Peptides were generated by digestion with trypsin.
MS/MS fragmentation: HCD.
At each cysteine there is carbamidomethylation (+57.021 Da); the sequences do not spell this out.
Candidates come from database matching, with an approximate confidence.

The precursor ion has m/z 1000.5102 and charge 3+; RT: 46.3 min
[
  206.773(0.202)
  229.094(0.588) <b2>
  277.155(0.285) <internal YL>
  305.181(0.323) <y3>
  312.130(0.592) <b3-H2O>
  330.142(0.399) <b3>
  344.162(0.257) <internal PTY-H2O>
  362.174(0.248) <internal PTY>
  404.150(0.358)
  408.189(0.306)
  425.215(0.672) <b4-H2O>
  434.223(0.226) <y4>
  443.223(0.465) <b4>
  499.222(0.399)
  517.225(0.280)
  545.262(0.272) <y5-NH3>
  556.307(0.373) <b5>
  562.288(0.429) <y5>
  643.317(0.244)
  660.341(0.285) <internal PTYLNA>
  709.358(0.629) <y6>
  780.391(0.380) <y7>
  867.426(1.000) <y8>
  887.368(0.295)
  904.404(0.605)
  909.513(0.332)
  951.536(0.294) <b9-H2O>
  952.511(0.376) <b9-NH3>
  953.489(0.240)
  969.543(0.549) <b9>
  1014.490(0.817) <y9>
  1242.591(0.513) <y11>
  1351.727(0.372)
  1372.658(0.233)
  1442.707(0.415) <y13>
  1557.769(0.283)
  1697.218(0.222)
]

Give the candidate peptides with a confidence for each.
NNTIIVTNVPTYLNAEDIFSAFQETGK - secure

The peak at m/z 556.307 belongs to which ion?
The signal at m/z 556.307 corresponds to b5, namely the first 5 residues (NNTII), charge 1+.